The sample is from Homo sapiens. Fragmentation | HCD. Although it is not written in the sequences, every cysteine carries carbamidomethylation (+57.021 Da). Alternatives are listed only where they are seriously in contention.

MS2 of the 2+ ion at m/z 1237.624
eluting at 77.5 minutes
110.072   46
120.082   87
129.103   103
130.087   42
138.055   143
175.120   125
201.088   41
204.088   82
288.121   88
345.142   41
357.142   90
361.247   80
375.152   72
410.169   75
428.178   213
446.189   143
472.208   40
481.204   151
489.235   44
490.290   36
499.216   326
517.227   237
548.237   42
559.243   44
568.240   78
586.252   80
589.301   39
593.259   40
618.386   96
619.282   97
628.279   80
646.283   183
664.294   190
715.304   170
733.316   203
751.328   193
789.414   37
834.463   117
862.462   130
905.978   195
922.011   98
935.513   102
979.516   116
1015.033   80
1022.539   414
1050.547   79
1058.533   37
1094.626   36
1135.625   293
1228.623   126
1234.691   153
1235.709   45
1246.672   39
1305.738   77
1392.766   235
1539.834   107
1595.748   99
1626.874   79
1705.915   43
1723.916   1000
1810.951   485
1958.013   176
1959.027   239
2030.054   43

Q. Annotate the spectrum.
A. y3 (361.247); y4 (490.290); y5 (618.386); y7 (834.463); y8 (935.513); y9 (1022.539); y10 (1135.625); y11 (1234.691); y12 (1305.738); y13 (1392.766); y14 (1539.834); y15 (1626.874); y16 (1723.916); y16^2 (862.462); y17 (1810.951); y17^2 (905.978); y18 (1958.013); y18^2 (979.516); y19^2 (1015.033); y20^2 (1050.547); b4 (375.152); b5 (446.189); b6 (517.227); b7 (664.294); b8 (751.328); y1-H2O (129.103); y1-NH3 (130.087); y16-H2O (1705.915); b4-H2O (357.142); b5-H2O (428.178); b6-H2O (499.216); b7-H2O (646.283); b8-H2O (733.316); a6 (489.235); p-H2O^2 (1228.623); internal EA (201.088); internal SEA (288.121); internal GSEA (345.142); internal PSFSAV (589.301); Imm-F (120.082); y18 iso1 (1959.027)

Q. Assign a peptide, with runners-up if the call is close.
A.
- TGSEAAFSPSFSAVISTSEKETIK (prob. 0.98)

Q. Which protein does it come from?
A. Inositol polyphosphate 1-phosphatase (INPP1, P49441), residues 250 to 273.